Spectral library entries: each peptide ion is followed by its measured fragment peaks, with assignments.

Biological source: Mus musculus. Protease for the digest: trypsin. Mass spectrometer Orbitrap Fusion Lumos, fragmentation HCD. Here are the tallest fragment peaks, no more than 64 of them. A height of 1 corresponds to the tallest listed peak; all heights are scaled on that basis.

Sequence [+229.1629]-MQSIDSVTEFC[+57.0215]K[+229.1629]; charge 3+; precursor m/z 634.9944
110.07:0.06
120.08:0.13 immonium F
136.08:0.09
156.08:0.11
159.09:0.07
173.13:0.10 int. SI-CO
175.12:0.10
178.30:0.11
178.31:0.12
183.11:0.08 int. SI-H2O
188.16:0.06
199.18:0.07
201.12:0.12 int. SI
203.07:0.05 int. DS
203.10:0.11 int. TE-CO
213.09:0.06 int. TE-H2O
227.18:0.07
230.17:0.70 cleaved tag
231.10:0.16 int. TE
243.13:0.06
248.18:0.20
249.12:0.07
268.66:0.05 y2++
270.11:0.06
270.14:0.10
316.15:0.14 int. SID
317.20:0.06
322.19:0.07
331.20:0.06
342.19:0.06 y3++
343.25:0.05
361.21:0.14 b1
376.28:0.77 y1
456.34:0.05
472.76:0.06
489.27:0.30 b2
516.81:0.06
536.31:1.00 y2
548.28:0.08
548.31:0.05 a3
558.29:0.18 b3-H2O
576.30:0.64 b3
607.32:0.10
611.34:0.06
661.39:0.06 a4
671.38:0.05 b4-H2O
683.37:0.83 y3
687.38:0.06
689.38:0.31 b4
794.41:0.08 y4-H2O
800.47:0.10
802.45:0.06
804.41:0.97 b5
812.42:0.23 y4
839.45:0.05
840.42:0.16
863.45:0.08 a6
873.43:0.52 b6-H2O
891.44:0.70 b6
913.46:0.30 y5
962.52:0.06 a7
972.51:0.09 b7-H2O
990.51:0.11 b7
1073.54:0.12 b8-H2O
Posterior probability: 99%

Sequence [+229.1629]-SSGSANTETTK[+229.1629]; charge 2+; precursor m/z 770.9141
149.66:0.04
149.67:0.07
149.68:0.10
149.69:0.05
173.15:0.09
178.30:0.04
178.31:0.08
186.15:0.05
188.16:0.08
230.17:1.00 cleaved tag
289.21:0.12 a1
317.20:0.25 b1
376.24:0.11 a2
376.28:0.40 y1
404.23:0.19 b2
424.25:0.03
433.26:0.04 a3
461.26:0.13 b3
477.32:0.22 y2
520.29:0.14 a4
548.29:0.33 b4
578.37:0.27 y3
591.33:0.12 a5
619.33:0.16 b5
636.35:0.04
705.37:0.06 a6
707.41:0.15 y4
733.37:0.24 b6
748.90:0.10
752.91:0.03
761.91:0.18 parent-H2O++
762.40:0.07 parent-NH3++
806.42:0.10 a7
808.46:0.17 y5
816.41:0.03 b7-H2O
834.42:0.12 b7
917.46:0.03
922.50:0.18 y6
935.47:0.10 a8
945.45:0.05 b8-H2O
963.46:0.30 b8
993.54:0.08 y7
1020.48:0.07
1036.51:0.05 a9
1046.50:0.05 b9-H2O
1062.56:0.03 y8-H2O
1064.50:0.10 b9
1121.53:0.04
1137.59:0.08 y9
1147.54:0.03 b10-H2O
1165.55:0.08 b10
1183.56:0.05
1224.63:0.13 y10
1311.65:0.14
1341.68:0.05
1348.67:0.04
1350.68:0.08
1365.69:0.09
1367.69:0.08
1369.67:0.03
1382.70:0.14
1383.70:0.34
1385.71:0.27
1386.70:0.45
Posterior probability: 99%

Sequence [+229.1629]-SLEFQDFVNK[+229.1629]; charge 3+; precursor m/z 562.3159
120.08:0.36 immonium F
136.08:0.04
158.09:0.03
175.12:0.12
178.31:0.08
213.09:0.03
219.15:0.07
225.10:0.23
227.07:0.05
230.17:0.49 cleaved tag
231.11:0.03
235.11:0.07
244.09:0.07 int. QD
248.18:0.09
259.11:0.03
276.13:0.05 int. FQ
317.20:0.12 b1
321.16:0.05
343.25:0.03
374.13:0.08
376.28:0.51 y1
388.16:0.08
391.16:0.05 int. FQD
402.29:0.05 a2
412.28:0.03 b2-H2O
415.25:0.04
430.29:0.25 b2
431.25:0.12
433.30:0.03
463.31:0.10
473.29:0.11 y2-NH3
487.31:0.05
489.32:0.05
490.32:1.00 y2
501.28:0.03
531.33:0.11 a3
534.29:0.06
545.25:0.10
545.33:0.04
559.33:0.94 b3
572.36:0.04 y3-NH3
589.39:0.39 y3
610.38:0.14
619.36:0.06
634.38:0.08
678.40:0.07 a4
691.40:0.05
706.40:0.30 b4
723.42:0.05
736.46:0.09 y4
742.41:0.05
799.51:0.04
806.41:0.05
819.45:0.04
834.46:0.10 b5
851.48:0.09 y5
889.48:0.04
906.49:0.04
932.46:0.05 b6-NH3
949.48:0.75 b6
949.56:0.03
953.48:0.03
963.51:0.08
1096.55:0.06 b7
Posterior probability: 99%